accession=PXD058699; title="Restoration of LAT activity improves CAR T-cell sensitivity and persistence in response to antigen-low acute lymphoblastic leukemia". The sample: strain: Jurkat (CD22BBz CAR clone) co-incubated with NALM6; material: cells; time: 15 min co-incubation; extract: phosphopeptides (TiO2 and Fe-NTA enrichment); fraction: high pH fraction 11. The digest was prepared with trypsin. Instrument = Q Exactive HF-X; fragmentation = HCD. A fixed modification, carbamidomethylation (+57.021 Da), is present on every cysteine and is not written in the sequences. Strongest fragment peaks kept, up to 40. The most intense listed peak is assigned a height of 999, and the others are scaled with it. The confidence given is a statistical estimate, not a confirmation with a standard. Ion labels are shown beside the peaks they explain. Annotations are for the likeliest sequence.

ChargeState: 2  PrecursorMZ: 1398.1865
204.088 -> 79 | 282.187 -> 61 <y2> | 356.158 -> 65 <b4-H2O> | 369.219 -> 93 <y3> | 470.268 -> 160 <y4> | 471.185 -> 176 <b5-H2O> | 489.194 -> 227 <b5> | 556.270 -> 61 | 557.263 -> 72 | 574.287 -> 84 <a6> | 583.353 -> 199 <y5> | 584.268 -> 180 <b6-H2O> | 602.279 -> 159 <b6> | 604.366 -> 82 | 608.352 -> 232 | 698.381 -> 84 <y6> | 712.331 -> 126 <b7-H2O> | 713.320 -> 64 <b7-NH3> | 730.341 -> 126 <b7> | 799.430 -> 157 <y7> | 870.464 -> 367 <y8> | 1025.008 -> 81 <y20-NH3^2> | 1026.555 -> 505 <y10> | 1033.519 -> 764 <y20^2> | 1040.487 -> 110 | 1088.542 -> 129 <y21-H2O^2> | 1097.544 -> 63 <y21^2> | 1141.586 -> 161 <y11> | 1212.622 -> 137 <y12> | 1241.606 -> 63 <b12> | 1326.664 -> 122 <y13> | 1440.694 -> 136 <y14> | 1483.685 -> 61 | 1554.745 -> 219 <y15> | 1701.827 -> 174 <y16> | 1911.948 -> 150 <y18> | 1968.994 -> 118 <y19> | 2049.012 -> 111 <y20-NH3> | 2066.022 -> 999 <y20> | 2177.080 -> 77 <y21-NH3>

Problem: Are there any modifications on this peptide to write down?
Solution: Yes, namely a heavy SILAC label on R27.

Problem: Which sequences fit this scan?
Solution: {"SGTQDIQPGPLFNNNADGVATDITSTR(+6.02)": "99%"}

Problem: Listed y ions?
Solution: y2, y3, y4, y5, y6, y7, y8, y10, y11, y12, y13, y14, y15, y16, y18, y19, y20 and y21.

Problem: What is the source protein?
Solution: Zinc finger CCCH-type antiviral protein 1 (ZC3HAV1, Q7Z2W4), residues 417 to 443.

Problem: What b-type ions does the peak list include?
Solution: b5, b6, b7 and b12.